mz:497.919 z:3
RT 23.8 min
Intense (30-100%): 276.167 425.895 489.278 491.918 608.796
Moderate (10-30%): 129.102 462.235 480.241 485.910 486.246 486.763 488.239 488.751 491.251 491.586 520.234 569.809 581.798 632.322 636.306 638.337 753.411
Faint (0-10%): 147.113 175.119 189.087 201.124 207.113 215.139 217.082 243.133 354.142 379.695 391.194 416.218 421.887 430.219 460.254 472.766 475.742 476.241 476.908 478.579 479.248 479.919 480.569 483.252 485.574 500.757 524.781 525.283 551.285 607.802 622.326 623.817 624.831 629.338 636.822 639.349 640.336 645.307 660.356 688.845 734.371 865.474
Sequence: SEHYKITLEDTR
Match probability: 99%
Modified residues: none
Elemental formula: C64H102N18O23
Explained intensity: 41%
Backbone bonds with an ion: 8 of 11
Order not shown by the fragments: S1-E2, Y4-I6
Fragment assignments:
175.12,y1
189.09,a2
217.08,b2
276.17,y2
354.14,b3
379.70,b6++
391.19,y3
425.90,y10+++
430.22,b7++
486.76,b8++
491.92,precursor-H2O+++
520.23,y4
551.29,b9++
569.81,y9++
608.80,b10++
629.34,y10-H2O++
638.34,y10++
734.37,y6

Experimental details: Experimental condition: run type: standard. Note that fragmentation was by HCD. Material: synthetic peptides.